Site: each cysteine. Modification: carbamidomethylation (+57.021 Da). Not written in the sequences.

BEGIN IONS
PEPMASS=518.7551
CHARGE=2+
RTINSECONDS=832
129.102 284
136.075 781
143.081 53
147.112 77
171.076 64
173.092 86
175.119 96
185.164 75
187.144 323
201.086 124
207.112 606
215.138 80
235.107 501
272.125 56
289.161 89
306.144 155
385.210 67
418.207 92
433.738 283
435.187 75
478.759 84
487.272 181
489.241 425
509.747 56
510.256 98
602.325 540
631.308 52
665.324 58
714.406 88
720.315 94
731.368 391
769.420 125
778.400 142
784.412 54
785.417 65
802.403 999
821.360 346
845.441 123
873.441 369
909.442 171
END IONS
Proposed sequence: YAAELAENR (confidence 0.99)
Modifications: none
Molecular formula: C44H69N13O16
Monoisotopic mass: 1035.4985 Da
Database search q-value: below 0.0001
Species: Homo sapiens
Measured neutral mass: 1035.496 Da
Order not shown by the fragments: none
Ions assigned:
y(7)	802.403
immonium Y	136.075
a(2)	207.112
y(5)	602.325
b(2)	235.107
y(4)	489.241
y(6)	731.368
y(8)	873.441
b(3)	306.144
int. AE	201.086
y(1)	175.119
y(3)	418.207
y(2)	289.161
int. AE-CO	173.092
b(4)	435.187
int. AAEL	385.210
parent-H2O 2+	509.747
int. AAE	272.125
int. AA	143.081

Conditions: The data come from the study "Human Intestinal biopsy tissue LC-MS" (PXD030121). Source species: Homo sapiens. Recorded for this sample: material: colon biopsy tissue; clinical group: severe ulcerative colitis; treatment: none (no infliximab history). Protease: trypsin. How were the spectra acquired? On Orbitrap Exploris 480, using HCD.